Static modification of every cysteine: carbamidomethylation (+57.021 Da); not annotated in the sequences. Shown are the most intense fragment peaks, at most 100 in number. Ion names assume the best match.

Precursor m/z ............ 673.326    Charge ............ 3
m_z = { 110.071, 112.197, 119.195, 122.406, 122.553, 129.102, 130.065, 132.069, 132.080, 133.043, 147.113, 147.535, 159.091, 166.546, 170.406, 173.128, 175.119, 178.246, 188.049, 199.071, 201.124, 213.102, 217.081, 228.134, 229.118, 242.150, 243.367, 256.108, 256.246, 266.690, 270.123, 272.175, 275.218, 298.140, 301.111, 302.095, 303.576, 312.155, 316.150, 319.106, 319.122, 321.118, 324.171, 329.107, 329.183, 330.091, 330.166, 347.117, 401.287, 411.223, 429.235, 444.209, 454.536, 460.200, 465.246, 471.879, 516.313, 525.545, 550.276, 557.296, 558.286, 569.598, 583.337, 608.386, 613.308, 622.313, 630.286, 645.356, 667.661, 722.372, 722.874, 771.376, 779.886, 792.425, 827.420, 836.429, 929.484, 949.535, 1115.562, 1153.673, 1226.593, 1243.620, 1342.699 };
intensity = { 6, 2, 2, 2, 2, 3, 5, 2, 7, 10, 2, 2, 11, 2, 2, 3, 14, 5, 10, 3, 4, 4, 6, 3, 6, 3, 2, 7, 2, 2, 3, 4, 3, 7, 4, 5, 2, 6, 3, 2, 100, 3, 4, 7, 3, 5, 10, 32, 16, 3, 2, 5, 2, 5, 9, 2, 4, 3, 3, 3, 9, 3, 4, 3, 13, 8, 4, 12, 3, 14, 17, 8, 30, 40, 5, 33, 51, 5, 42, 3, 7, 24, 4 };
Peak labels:
* 110.071 = imm. H
* 133.043 = a1
* 159.091 = imm. W
* 173.128 = int. TV-CO
* 175.119 = y1
* 199.071 = int. DT-H2O
* 201.124 = int. TV
* 217.081 = int. DT
* 228.134 = int. VQ
* 229.118 = int. ID
* 298.140 = int. DTV-H2O
* 312.155 = int. IDT-H2O
* 316.150 = int. DTV
* 319.122 = a2
* 329.107 = b2-H2O
* 329.183 = int. TVQ
* 330.166 = int. IDT
* 347.117 = b2
* 401.287 = y3
* 429.235 = int. IDTV
* 444.209 = int. DTVQ
* 460.200 = b3
* 465.246 = y7 2+
* 516.313 = y4
* 558.286 = y8 2+
* 613.308 = y9-H2O 2+
* 622.313 = y9 2+
* 645.356 = y5
* 722.372 = y11 2+
* 722.874 = y11 2+ 13C
* 771.376 = y12-NH3 2+
* 779.886 = y12 2+
* 792.425 = y6
* 827.420 = y13-H2O 2+
* 836.429 = y13 2+
* 929.484 = y7
* 1115.562 = y8
* 1226.593 = y9-NH3
* 1243.620 = y9
* 1342.699 = y10
Best hit: CWIDTVQWHFEDLIR, 99%
Chemical formula: C93H132N24O25S | Monoisotopic mass: 2016.9516 Da | Backbone bonds with an ion: 12 of 14 | Precursor neutral mass: 2016.956 Da

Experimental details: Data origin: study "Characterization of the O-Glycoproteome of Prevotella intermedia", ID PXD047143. The sample was prepared from Prevotella intermedia ATCC 25611 = DSM 20706. Conditions of this sample: strain: ATCC 25611. Enzyme: trypsin. Run on Orbitrap Fusion Lumos, fragmented with HCD.